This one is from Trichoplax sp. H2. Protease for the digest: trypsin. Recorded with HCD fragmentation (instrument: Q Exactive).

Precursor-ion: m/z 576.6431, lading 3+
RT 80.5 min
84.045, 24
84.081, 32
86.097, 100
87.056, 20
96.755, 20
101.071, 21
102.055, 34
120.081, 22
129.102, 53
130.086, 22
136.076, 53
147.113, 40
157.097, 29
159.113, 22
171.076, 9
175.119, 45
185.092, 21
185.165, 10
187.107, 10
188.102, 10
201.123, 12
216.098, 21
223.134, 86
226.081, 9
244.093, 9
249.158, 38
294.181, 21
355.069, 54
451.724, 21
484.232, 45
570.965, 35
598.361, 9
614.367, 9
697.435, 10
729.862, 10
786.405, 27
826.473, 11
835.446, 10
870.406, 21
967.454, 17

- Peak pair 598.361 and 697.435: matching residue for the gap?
  It works out to 99.074, which fits valine (V) (residue mass 99.068).

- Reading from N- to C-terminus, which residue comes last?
  Arginine [R].

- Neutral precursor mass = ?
  The expression (m/z − 1.00728) × 3 evaluates to 1726.907 Da.

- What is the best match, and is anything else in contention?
  RLASIGVENVEDNRR, very high

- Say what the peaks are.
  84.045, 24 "immonium E-18"
84.081, 32 "unknown"
86.097, 100 "immonium L/I"
87.056, 20 "immonium N"
96.755, 20 "unknown"
101.071, 21 "unknown"
102.055, 34 "immonium E"
120.081, 22 "unknown"
129.102, 53 "unknown"
130.086, 22 "unknown"
136.076, 53 "unknown"
147.113, 40 "unknown"
157.097, 29 "unknown"
159.113, 22 "unknown"
171.076, 9 "unknown"
175.119, 45 "y1"
185.092, 21 "unknown"
185.165, 10 "unknown"
187.107, 10 "unknown"
188.102, 10 "unknown"
201.123, 12 "unknown"
216.098, 21 "unknown"
223.134, 86 "y3^2"
226.081, 9 "unknown"
244.093, 9 "unknown"
249.158, 38 "unknown"
294.181, 21 "unknown"
355.069, 54 "unknown"
451.724, 21 "y7^2"
484.232, 45 "unknown"
570.965, 35 "prec-17^3"
598.361, 9 "b6"
614.367, 9 "unknown"
697.435, 10 "b7"
729.862, 10 "y13^2"
786.405, 27 "y14^2"
826.473, 11 "b8"
835.446, 10 "unknown"
870.406, 21 "unknown"
967.454, 17 "unknown"

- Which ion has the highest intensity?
  For m/z 86.097, the assignment is immonium L/I: the immonium ion of leucine or isoleucine.

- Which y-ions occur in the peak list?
  y1, y3, y7, y13 and y14.